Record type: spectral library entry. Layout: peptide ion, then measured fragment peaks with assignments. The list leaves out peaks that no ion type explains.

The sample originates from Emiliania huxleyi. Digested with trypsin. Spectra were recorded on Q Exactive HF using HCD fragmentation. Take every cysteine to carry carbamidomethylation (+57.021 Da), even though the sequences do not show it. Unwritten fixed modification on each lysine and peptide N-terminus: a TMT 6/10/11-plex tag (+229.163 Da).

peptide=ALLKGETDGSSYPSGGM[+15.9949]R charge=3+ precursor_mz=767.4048
112.087	34	Imm-R-NH3
136.076	63	Imm-Y
158.093	92	y1-NH3
175.119	184	y1
230.170	999	tag ion
273.213	156	a1
299.135	31	PSGG internal
301.208	337	b1
386.297	75	a2
414.292	234	b2
442.821	106	b4²⁺
459.231	34	y5-CH4SO
471.331	48	b5²⁺
527.376	116	b3
535.853	115	b6²⁺
556.284	166	y6-CH4SO
586.377	28	b7²⁺
643.890	315	b8²⁺
672.401	34	b9²⁺
715.917	59	b10²⁺
719.347	27	y7-CH4SO
746.071	190	prec-CH4SO³⁺
750.428	41	b11-H2O²⁺
759.433	39	b11²⁺
950.433	304	y10-CH4SO
Probability correct: 99%

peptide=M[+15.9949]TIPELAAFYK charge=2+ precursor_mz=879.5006
120.081	96	Imm-F
136.076	59	Imm-Y
230.171	999	tag ion
340.187	117	IPE internal
376.276	455	y1
377.206	133	b1
411.225	54	PELA internal
414.255	721	b2-CH4SO
450.259	89	a2
460.243	46	b2-H2O
478.254	206	b2
482.262	52	PELAA internal
527.340	326	b3-CH4SO
539.340	292	y2
563.344	87	a3
573.327	18	b3-H2O
591.338	73	b3
686.408	205	y3
753.435	78	b5-CH4SO
757.448	91	y4
828.482	83	y5
847.502	138	prec-CH4SO²⁺
866.520	54	b6-CH4SO
937.556	56	b7-CH4SO
941.565	100	y6
1008.594	53	b8-CH4SO
1167.662	260	y8
1280.741	23	y9
Probability correct: 99%

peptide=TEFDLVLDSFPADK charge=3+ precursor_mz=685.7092
120.081	939	Imm-F
141.102	191	PA-CO internal
169.097	130	PA internal
201.124	85	DL-CO internal
203.067	35	DS internal
229.119	69	DL internal
230.170	747	tag ion
330.200	192	y4²⁺
376.276	999	y1
460.261	68	b2
491.303	239	y2
562.341	219	y3
659.393	424	y4
722.356	320	b4
835.440	316	b5
934.509	181	b6
Probability correct: 99%

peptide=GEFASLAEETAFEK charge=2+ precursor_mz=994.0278
120.081	120	Imm-F
230.170	999	tag ion
259.197	46	a1
287.192	116	b1
376.276	269	y1
388.240	287	a2
416.234	342	b2
505.319	79	y2
535.308	137	a3
563.303	165	b3
606.346	67	a4
634.340	142	b4
652.387	97	y3
693.378	54	a5
703.362	89	b5-H2O
721.372	143	b5
806.461	38	y5-H2O
816.446	21	b6-H2O
824.471	49	y5
834.457	90	b6
905.493	63	b7
985.019	45	prec-H2O²⁺
1034.536	56	b8
Probability correct: 99%

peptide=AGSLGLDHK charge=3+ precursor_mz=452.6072
110.072	419	Imm-H
143.118	50	LG-CO internal
171.113	29	LG internal
225.098	30	DH-CO internal
230.170	999	tag ion
253.093	61	DH internal
257.171	248	y2²⁺
273.213	57	a1
301.208	103	b1
305.679	54	y3-H2O²⁺
314.685	47	y3²⁺
358.229	73	b2
359.249	24	y1-NH3
376.276	625	y1
417.266	91	a3
427.250	63	b3-H2O
445.261	301	b3
513.335	184	y2
530.350	76	a4
540.335	23	b4-H2O
558.345	128	b4
615.367	320	b5
628.362	29	y3
728.451	22	b6
843.478	69	b7
Probability correct: 99%

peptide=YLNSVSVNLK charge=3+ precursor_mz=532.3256
136.076	53	Imm-Y
159.113	241	SV-CO internal
169.097	43	SV-H2O internal
187.108	77	SV internal
214.119	33	VN internal
230.171	816	tag ion
359.250	45	y1-NH3
365.239	59	a1
376.276	999	y1
393.234	161	b1
478.323	28	a2
489.360	165	y2
506.318	172	b2
586.377	76	y3-NH3
592.366	26	a3
603.403	184	y3
620.361	220	b3
679.398	60	a4
689.383	123	b4-H2O
707.393	129	b4
875.484	65	b6-H2O
Probability correct: 99%